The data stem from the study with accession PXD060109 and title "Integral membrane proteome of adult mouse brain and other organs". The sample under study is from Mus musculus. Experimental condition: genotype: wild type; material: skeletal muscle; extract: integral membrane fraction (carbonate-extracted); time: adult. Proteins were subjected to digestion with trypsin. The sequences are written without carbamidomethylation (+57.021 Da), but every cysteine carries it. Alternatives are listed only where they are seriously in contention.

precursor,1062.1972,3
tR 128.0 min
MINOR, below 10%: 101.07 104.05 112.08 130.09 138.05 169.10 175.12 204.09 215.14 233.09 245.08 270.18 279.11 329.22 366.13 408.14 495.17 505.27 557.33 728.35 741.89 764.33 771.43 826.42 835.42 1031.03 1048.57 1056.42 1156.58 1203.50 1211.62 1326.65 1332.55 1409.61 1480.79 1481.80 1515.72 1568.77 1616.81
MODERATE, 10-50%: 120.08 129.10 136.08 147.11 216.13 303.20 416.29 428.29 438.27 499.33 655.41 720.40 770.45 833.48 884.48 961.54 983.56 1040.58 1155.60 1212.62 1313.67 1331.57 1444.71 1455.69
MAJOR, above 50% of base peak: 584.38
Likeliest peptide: SKIVEYLQSYDEITAMTGDGVNDAPALK[Formyl]K
Match confidence: 90%
Other possibilities: none found
Modified residues: formylation on K28
Formula: C139H222N34O49S
Calculated monoisotopic mass: 3183.5646 Da
Precursor error: +1.6 ppm
Backbone bonds with an ion: 25 of 28
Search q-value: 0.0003
Taxon: Mus musculus
Precursor neutral mass: 3183.570 Da
Residues the ladder does not order: S1-K2, N22-D23, P25-A26
What each peak is: 584.38 = y5, 1212.62 = y12, 884.48 = y8, 655.41 = y6, 303.20 = y2, 1313.67 = y13, 1040.58 = y10, 129.10 = y1-18, 136.08 = Y immonium, 720.40 = b6, 416.29 = y3, 216.13 = b2, 147.11 = y1, 1455.69 = b12, 961.54 = b8, 1444.71 = y14, 1155.60 = y11, 833.48 = b7, 438.27 = internal-PALK[Formyl], 428.29 = b4, 983.56 = y9, 557.33 = b5, 130.09 = y1-17, 826.42 = b14-18^2, 245.08 = internal-DE, 728.35 = b12^2, 1326.65 = b11, 329.22 = b3, 1568.77 = b13, 1048.57 = b9, 1211.62 = b10, 270.18 = internal-LK[Formyl], 101.07 = Q immonium, 104.05 = M immonium, 215.14 = internal-IT, 169.10 = internal-AP, 835.42 = b14^2, 408.14 = internal-YDE, 505.27 = internal-IVEY, 366.13 = internal-SYD, 233.09 = internal-MT